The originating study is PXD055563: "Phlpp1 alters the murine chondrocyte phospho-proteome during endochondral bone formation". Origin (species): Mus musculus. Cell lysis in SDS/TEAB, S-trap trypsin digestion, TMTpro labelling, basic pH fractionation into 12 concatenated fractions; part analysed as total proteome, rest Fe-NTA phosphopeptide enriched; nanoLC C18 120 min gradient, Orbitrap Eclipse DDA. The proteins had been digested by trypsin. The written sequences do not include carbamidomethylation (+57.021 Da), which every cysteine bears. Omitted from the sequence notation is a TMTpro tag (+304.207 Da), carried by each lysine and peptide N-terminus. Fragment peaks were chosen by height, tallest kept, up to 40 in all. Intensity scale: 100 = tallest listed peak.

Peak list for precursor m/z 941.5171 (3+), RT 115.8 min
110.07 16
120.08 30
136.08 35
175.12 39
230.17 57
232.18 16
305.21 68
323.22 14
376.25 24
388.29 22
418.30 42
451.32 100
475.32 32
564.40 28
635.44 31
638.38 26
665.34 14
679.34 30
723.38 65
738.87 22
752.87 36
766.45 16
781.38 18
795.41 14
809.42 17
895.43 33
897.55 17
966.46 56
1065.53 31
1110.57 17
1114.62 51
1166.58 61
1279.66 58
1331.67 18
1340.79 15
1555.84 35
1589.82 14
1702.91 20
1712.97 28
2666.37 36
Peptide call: none found
Observed mass: 2821.529 Da